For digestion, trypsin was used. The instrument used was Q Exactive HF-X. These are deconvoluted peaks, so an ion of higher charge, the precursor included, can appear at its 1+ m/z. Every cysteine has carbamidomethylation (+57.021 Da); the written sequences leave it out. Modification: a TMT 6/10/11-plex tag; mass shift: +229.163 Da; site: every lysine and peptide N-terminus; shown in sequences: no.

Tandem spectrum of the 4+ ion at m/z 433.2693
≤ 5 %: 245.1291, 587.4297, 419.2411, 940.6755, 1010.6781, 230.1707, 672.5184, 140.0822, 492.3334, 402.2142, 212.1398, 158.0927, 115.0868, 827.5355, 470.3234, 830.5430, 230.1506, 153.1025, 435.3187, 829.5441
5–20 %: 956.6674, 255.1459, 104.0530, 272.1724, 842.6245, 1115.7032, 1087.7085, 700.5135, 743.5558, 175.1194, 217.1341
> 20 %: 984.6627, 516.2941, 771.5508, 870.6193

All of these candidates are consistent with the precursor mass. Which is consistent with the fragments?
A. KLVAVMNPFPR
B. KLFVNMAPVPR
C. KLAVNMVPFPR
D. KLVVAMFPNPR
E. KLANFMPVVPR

KLAVNMVPFPR, candidate C. Matches (b and y ions) = 7 for A, 4 for B, 10 for C, 4 for D and 5 for E.

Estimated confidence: confident
Assignments:
* 984.66 = b5+
* 516.29 = y4+
* 771.55 = b3+
* 870.62 = b4+
* 956.67 = a5+
* 255.15 = y2-NH3+
* 104.05 = M immonium
* 272.17 = y2+
* 842.62 = a4+
* 1115.70 = b6+
* 1087.71 = a6+
* 700.51 = b2+
* 743.56 = a3+
* 175.12 = y1+
* 217.13 = internal PF-CO
* 245.13 = internal PF
* 587.43 = b1+
* 419.24 = y3+
* 230.17 = tag ion
* 672.52 = a2+
* 402.21 = y3-NH3+
* 158.09 = y1-NH3+